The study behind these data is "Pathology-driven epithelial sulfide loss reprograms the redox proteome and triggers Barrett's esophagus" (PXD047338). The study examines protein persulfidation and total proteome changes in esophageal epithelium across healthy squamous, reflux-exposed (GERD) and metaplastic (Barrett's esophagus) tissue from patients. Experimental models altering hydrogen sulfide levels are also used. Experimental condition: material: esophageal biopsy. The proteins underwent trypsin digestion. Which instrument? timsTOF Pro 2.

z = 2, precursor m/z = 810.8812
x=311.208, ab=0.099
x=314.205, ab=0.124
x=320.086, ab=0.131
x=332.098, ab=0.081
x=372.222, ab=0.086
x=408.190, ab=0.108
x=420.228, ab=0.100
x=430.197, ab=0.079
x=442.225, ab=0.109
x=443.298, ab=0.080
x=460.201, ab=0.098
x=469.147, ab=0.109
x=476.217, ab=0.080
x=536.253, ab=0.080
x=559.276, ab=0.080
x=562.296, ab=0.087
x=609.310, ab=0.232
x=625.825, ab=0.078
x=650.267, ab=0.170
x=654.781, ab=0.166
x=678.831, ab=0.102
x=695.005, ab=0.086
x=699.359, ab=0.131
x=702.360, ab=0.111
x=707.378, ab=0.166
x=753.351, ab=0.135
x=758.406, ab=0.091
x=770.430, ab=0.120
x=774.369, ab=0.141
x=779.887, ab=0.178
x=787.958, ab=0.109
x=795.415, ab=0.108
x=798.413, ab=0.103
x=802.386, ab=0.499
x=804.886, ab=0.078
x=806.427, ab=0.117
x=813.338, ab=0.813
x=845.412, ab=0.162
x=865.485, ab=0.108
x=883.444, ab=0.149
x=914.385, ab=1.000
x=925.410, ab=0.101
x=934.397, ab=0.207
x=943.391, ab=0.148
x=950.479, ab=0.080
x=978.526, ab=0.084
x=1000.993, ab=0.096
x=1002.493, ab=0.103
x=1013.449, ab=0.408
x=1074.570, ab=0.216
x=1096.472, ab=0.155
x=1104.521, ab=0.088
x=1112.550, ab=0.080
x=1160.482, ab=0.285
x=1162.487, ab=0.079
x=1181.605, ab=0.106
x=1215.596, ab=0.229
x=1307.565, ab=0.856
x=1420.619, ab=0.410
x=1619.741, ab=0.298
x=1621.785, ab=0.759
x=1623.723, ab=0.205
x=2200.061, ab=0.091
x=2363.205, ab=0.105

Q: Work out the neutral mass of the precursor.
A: That works out to 1619.748 Da: (m/z − 1.00728) × 2.

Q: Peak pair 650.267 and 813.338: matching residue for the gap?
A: They sit 163.071 apart, and that matches tyrosine (Y) (residue mass 163.063).

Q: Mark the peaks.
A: 420.228 = y4+, 650.267 = y6+, 813.338 = y7+, 914.385 = y8+, 1013.449 = y9+, 1160.482 = y10+, 1307.565 = y11+, 1420.619 = y12+, 314.205 = b3+, 707.378 = b6+

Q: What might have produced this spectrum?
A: SLLFM(ox)VTYDDGSTR
Certainty: confident, 99%

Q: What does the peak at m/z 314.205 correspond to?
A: At m/z 314.205 the ion is b3+, which denotes the first 3 residues (SLL), charge 1+.

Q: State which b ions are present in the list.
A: b3 and b6.